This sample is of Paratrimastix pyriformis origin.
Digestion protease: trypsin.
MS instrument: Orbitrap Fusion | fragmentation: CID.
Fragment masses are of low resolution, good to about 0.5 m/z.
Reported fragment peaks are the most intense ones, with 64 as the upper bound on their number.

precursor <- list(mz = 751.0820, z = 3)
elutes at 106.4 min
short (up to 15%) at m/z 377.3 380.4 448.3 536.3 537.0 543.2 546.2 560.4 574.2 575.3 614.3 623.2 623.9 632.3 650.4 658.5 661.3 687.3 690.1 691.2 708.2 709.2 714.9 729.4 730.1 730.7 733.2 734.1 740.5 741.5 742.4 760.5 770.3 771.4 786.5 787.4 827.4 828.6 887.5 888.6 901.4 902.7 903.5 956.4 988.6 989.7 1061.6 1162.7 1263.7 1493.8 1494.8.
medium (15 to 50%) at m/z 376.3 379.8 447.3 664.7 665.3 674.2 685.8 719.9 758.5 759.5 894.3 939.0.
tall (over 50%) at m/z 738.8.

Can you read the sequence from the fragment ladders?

With m/z 751.0820 and charge 3+, the precursor has a neutral mass of 2250.224 Da.

y ions: C-terminus first, starting mass water plus a proton (19.018):
y1 376.3: +357.3 = K(+229.16)
y2 447.3: +71.0 = A
y3 560.4: +113.1 = L/I
y4 661.3: +100.9 = T
y5 758.5: +97.2 = P
y6 887.5: +129.0 = E
y7 988.6: +101.1 = T
Mass difference, last y ion to MH+: 1262.6 = residues not identified by this step

With a proton (1.007) as the starting point, the b ladder from the N-terminus reads:
b? 687.3: +686.3 = residues not identified by this step
b? 786.5: +99.2 = V
b? 901.4: +114.9 = D
b? 1061.6: +160.2 = C(+57.02)
b? 1162.7: +101.1 = T
b? 1263.7: +101.0 = T
b? 1493.8: +230.1 = tentatively D + D, or E + T, or M + V, order unknown

Result: {686.3}VDC(+57.02)TTTEPTLAK(+229.16), incomplete where a mass is shown. L is written for L/I.

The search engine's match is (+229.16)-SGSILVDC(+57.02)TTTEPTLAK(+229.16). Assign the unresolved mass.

(+229.16)-SGSIL weighs 686.417, for the gap of 686.3.
The peptide's calculated mass is 2250.218 Da.

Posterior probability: 99%
Fragment ions:
  376.3 y1
  447.3 y2
  560.4 y3
  661.3 y4
  758.5 y5
  379.8 y5²⁺
  887.5 y6
  988.6 y7
  687.3 b5
  786.5 b6
  901.4 b7
  1061.6 b8
  1162.7 b9
  1263.7 b10
  632.3 b10²⁺
  1493.8 b12
  939.0 b16²⁺
  740.5 y5-H2O
  623.2 b10-H2O²⁺
  738.8 b12-H2O²⁺
  894.3 b15-H2O²⁺
  377.3 y1 M+1
  448.3 y2 M+1
  759.5 y5 M+1
  787.4 b6 M+1
  888.6 y6 M+1
  1494.8 b12 M+1